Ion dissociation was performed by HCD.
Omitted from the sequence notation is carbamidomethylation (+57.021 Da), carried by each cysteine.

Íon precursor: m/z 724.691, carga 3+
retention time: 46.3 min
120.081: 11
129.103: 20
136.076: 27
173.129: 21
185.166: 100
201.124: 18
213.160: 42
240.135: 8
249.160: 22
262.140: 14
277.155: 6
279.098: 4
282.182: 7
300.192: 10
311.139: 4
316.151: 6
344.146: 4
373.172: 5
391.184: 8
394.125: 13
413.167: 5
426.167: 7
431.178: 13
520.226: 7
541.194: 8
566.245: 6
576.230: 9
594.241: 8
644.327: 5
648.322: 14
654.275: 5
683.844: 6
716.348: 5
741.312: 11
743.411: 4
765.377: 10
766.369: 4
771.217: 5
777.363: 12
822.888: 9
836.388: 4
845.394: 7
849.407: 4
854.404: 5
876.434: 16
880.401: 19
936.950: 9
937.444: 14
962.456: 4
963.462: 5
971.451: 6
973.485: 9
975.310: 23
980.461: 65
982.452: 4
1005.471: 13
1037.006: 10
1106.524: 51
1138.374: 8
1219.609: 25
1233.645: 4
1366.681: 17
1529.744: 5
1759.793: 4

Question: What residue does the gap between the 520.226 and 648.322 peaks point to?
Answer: The spacing of 128.096 matches lysine (K), whose residue mass is 128.095.

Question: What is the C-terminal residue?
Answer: D, aspartate.

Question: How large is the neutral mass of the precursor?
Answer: 2171.051 Da. Working: subtract the proton mass 1.00728 from the m/z, then multiply by 3.

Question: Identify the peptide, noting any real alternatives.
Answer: VLSLDDYFITEVEKEEKD [0.99]

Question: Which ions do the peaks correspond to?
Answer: F immonium at 120.081, Y immonium at 136.076, int(LS-CO) at 173.129, a2 at 185.166, int(LS) at 201.124, b2 at 213.160, y2 at 262.140, int(DY) at 279.098, b3-H2O at 282.182, b3 at 300.192, int(YF) at 311.139, y5-NH3^2 at 316.151, int(LDD) at 344.146, y3-H2O at 373.172, y3 at 391.184, int(DDY) at 394.125, int(DYF) at 426.167, int(SLDD) at 431.178, y4 at 520.226, int(DDYF) at 541.194, y5 at 648.322, y11^2 at 683.844, y12^2 at 765.377, y6 at 777.363, y13^2 at 822.888, y7 at 876.434, y14^2 at 880.401, y15^2 at 936.950, y15^2 iso1 at 937.444, y16-H2O^2 at 971.451, y16^2 at 980.461, y8 at 1005.471, y17^2 at 1037.006, y9 at 1106.524, y10 at 1219.609, y11 at 1366.681, y12 at 1529.744, y14 at 1759.793